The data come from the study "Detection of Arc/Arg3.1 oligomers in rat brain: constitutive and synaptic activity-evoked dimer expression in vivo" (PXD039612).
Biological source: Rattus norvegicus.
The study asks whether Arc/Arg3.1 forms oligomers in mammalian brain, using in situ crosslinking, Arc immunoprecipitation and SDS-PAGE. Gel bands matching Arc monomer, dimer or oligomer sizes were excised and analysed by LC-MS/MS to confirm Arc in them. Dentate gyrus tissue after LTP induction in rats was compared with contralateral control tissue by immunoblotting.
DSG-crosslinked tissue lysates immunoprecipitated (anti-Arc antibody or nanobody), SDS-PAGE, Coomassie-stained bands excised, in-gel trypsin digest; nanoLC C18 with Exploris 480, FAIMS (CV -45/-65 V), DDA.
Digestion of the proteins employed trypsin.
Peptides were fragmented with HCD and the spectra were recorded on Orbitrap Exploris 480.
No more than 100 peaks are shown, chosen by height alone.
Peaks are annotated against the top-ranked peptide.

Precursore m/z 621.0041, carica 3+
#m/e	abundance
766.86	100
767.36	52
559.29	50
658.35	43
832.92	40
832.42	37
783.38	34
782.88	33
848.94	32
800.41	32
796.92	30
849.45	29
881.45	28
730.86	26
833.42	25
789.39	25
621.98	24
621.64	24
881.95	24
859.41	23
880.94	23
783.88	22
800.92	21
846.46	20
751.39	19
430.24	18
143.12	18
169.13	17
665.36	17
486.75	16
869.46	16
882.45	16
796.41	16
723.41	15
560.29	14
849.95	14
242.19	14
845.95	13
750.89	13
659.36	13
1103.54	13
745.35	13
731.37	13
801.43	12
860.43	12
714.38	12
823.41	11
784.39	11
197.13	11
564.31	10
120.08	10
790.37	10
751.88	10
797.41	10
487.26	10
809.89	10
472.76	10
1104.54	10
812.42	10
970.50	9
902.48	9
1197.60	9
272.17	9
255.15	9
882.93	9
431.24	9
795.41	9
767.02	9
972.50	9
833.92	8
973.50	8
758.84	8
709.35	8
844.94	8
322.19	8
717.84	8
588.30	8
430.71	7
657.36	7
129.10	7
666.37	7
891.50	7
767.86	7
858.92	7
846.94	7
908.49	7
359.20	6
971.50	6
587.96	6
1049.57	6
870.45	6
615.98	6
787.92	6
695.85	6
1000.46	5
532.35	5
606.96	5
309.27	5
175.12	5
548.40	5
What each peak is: 175.12 -> y1 | 322.19 -> y2 | 564.31 -> y4 | 665.36 -> y5 | 812.42 -> y6 | 869.46 -> y7 | 970.50 -> y8 | 796.41 -> y14++ | 845.95 -> y15++ | 723.41 -> b6 | 891.50 -> b8 | 1049.57 -> b10 | 143.12 -> a1 | 242.19 -> a2 | 120.08 -> imm F | 666.37 -> y5 13C | 796.92 -> y14++ 13C | 797.41 -> y14++ 13C2 | 971.50 -> y8 13C
Best candidate: (cam)-LVARPEPATGFTLEFR
How sure: 0.85
Alternative assignments: another sequence or form, probability 0.15
PTMs: carbamidomethylation on the N-terminus
Molecular formula: C85H133N23O24
Precursor mass error: +0.6 ppm
Backbone bonds with an ion: 10 of 15
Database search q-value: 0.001
Protein match: Fascin (Fscn1, P85845)
Position in protein: 202-217
Species: Rattus norvegicus
Measured neutral mass: 1859.990 Da
Order taken from the database: A3-E6, P7-A8, L13-E14